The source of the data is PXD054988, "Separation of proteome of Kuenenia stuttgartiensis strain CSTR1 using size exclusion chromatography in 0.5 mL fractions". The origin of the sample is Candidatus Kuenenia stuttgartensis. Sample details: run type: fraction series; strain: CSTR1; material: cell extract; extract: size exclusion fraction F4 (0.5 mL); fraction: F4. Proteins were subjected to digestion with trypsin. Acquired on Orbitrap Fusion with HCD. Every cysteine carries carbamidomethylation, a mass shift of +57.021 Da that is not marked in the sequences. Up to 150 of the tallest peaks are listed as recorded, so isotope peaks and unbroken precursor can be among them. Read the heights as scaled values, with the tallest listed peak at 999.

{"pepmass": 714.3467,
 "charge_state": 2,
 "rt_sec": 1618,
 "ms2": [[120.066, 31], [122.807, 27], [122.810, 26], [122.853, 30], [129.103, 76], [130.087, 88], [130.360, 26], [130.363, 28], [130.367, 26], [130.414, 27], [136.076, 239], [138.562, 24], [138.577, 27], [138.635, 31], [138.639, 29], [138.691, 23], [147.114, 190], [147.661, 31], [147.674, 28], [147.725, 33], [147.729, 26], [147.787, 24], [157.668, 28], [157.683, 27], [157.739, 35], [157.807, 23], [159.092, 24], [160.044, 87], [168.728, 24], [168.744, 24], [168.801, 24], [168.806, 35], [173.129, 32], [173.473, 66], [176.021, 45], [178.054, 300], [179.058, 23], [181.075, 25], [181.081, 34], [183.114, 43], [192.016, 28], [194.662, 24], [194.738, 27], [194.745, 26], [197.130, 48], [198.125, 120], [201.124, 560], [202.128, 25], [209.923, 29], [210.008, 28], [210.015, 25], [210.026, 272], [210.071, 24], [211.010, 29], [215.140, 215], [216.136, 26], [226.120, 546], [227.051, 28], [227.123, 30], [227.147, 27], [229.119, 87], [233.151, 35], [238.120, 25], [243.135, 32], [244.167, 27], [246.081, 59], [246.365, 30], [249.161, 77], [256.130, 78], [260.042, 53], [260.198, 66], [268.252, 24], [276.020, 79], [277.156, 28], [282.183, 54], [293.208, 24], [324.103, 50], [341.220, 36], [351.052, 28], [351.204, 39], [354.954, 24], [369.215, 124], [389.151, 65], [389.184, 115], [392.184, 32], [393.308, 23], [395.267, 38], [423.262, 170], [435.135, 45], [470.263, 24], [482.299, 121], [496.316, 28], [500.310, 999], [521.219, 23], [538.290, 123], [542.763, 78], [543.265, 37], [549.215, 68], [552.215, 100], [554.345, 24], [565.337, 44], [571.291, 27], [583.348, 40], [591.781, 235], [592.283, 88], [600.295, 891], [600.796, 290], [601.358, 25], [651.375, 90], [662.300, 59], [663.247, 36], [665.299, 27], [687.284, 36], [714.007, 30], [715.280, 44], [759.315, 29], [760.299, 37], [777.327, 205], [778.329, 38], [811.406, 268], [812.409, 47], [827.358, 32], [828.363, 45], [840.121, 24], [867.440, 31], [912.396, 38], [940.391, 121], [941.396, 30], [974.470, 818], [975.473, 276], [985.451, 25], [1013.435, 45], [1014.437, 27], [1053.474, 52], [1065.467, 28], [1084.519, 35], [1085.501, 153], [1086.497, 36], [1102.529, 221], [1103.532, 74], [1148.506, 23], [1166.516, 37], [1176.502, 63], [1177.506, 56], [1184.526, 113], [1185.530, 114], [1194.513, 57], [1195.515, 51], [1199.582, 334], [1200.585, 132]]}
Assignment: DLPQYCIDYIK, probability 0.99
Calculated mass: 1426.6803 Da | Share of listed intensity explained: 56% | Bond coverage: 9 of 10 | Protein match: Putative thyroid hormone sulfotransferase (KsCSTR_39700, Q1PUG5) | Protein positions: 91-101 | Protein's organism: Kuenenia stuttgartiensis | Measured neutral mass: 1426.679 Da
Ions assigned: 129.10 y1-18; 130.09 y1-17; 136.08 imm. Y; 147.11 y1; 198.13 int. PQ-28; 201.12 a2; 202.13 a2 isotope; 226.12 int. PQ; 227.12 int. PQ isotope; 229.12 b2; 249.16 int. YI-28; 260.20 y2; 277.16 int. YI; 324.10 int. YC; 389.15 int. CID; 389.18 int. PQY; 392.18 int. IDY; 423.26 y3; 538.29 y4; 542.76 y8-18(2+); 543.27 y8-18(2+) isotope; 549.22 int. PQYC; 552.22 int. YCID; 591.78 y9-17(2+); 592.28 y9-17(2+) isotope; 600.30 y9(2+); 600.80 y9(2+) isotope; 651.38 y5; 662.30 int. PQYCI; 759.32 b6-18; 760.30 b6-17; 777.33 b6; 778.33 b6 isotope; 811.41 y6; 812.41 y6 isotope; 974.47 y7; 975.47 y7 isotope; 1084.52 y8-18; 1085.50 y8-17; 1086.50 y8-17 isotope; 1102.53 y8; 1103.53 y8 isotope; 1199.58 y9; 1200.59 y9 isotope